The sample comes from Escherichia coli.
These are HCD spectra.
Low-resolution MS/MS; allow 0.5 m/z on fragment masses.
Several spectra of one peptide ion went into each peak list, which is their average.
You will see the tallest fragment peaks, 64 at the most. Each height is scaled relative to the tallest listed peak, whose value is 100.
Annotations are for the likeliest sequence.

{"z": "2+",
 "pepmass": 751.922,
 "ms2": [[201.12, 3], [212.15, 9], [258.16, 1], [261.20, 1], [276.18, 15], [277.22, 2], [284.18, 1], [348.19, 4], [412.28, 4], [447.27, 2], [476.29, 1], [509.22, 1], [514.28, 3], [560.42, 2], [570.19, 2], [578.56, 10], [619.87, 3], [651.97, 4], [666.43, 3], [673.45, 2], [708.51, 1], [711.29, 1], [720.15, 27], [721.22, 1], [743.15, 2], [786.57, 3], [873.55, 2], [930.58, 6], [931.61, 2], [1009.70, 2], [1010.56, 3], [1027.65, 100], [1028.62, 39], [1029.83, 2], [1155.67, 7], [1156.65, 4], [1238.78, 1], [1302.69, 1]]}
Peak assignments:
ion	m/z
y4	447.27
y5	560.42
y6	673.45
y7	786.57
y8	873.55
y9	930.58
y10	1027.65
y10^2	514.28
y11	1155.67
y11^2	578.56
y12^2	651.97
b2	201.12
b3	348.19
b4	476.29
y10-17	1010.56
prec-18^2	743.15
y9 iso1	931.61
y10 iso1	1028.62
y11 iso1	1156.65
Interpretation: SLM(ox)KPGSLLINASR
Match probability: 0.99
PTMs: oxidation on M3
Chemical formula: C64H115N19O20S
Calculated mass: 1501.8286 Da
Intensity explained: 72%
Order not shown by the fragments: S1-L2, N11-R14